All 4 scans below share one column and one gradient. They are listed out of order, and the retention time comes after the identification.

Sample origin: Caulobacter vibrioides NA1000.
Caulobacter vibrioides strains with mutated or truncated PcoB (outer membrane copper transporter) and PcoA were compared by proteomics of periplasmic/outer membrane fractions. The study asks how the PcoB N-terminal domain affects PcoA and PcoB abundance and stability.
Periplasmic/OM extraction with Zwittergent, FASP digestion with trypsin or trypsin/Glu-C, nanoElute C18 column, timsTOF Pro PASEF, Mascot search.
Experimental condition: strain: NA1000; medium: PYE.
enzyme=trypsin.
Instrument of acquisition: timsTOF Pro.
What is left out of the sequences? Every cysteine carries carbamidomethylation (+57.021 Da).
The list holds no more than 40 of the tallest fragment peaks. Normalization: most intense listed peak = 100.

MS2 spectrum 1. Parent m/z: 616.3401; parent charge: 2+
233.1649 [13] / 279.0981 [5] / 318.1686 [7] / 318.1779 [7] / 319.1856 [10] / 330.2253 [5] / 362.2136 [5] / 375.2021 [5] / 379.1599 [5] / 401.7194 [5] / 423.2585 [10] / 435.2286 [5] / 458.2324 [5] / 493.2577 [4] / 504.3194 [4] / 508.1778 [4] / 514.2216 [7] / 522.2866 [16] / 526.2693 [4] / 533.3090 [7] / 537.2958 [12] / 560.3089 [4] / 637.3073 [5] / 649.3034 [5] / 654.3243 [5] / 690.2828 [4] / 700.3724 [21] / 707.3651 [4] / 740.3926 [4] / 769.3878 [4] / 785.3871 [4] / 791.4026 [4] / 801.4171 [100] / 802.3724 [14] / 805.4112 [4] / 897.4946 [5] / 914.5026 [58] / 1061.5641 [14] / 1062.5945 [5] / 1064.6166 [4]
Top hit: GLFLTYNYLK, 99%
Interpreted peaks: 423.26 y3 | 537.30 y4 | 700.37 y5 | 801.42 y6 | 914.50 y7 | 1061.56 y8 | 318.18 b3 | 522.29 y8-H2O++ | 791.40 b7-H2O | 379.16 int. TYN
Recorded at 45.7 min

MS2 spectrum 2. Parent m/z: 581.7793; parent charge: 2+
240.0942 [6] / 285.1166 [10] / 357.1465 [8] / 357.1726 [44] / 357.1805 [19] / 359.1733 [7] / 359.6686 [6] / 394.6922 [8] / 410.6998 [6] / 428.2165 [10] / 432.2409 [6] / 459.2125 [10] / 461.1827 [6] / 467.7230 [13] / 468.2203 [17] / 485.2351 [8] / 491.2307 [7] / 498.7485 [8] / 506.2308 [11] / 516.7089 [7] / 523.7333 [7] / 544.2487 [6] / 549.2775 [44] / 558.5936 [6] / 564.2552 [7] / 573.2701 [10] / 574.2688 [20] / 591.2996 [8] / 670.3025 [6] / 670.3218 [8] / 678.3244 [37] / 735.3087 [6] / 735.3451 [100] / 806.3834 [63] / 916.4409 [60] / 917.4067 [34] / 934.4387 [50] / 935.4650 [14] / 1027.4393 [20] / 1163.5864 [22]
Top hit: VQ(deam)QAGETLCR, 85%; or VQ(deam)QAGETICR, 10%
Interpreted peaks for the leading candidate: 549.28 y4 | 678.32 y5 | 735.35 y6 | 806.38 y7 | 934.44 y8 | 467.72 y8++ | 357.18 b3 | 428.22 b4 | 485.24 b5 | 359.17 y6-H2O++ | 359.67 y6-NH3++ | 394.69 y7-H2O++ | 916.44 y8-H2O | 917.41 y8-NH3 | 459.21 y8-NH3++ | 523.73 y9-NH3++ | 573.27 p-NH3++
Recorded at 14.6 min

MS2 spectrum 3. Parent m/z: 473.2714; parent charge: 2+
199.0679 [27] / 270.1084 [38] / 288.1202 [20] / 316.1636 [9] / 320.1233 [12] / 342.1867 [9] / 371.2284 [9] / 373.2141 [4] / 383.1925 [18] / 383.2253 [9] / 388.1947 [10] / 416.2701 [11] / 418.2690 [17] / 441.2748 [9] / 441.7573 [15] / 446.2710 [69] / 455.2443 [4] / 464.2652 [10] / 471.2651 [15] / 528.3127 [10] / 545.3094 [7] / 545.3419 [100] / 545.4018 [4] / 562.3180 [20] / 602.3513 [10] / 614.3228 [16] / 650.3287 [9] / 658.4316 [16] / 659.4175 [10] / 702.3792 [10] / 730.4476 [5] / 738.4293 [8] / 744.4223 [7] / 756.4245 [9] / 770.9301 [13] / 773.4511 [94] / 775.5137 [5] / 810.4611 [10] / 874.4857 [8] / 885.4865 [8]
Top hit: ATDIVLASR, 99%
Interpreted peaks: 446.27 y4 | 545.34 y5 | 658.43 y6 | 773.45 y7 | 874.49 y8 | 288.12 b3 | 316.16 y3-NH3 | 528.31 y5-NH3 | 756.42 y7-NH3 | 270.11 b3-H2O | 383.19 b4-H2O | 464.27 p-H2O++ | 371.23 int. VLAS
Recorded at 24.2 min

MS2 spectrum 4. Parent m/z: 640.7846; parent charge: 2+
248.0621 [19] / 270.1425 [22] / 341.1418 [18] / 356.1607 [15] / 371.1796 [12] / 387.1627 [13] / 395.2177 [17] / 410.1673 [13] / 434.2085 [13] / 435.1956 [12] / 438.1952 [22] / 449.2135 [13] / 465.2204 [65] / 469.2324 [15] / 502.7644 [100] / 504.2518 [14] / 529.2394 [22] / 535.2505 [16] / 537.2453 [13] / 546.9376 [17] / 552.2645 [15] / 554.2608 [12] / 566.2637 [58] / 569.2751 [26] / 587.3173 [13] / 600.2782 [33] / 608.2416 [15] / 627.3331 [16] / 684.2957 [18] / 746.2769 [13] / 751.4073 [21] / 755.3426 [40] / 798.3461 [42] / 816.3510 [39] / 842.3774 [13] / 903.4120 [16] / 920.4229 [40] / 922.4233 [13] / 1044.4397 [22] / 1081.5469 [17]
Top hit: SCLPAADTPMAF, 99%
Interpreted peaks: 465.22 y4 | 566.26 y5 | 920.42 y9 | 529.24 b5 | 600.28 b6 | 816.35 b8 | 1044.44 b10 | 798.35 b8-H2O
Recorded at 44.7 min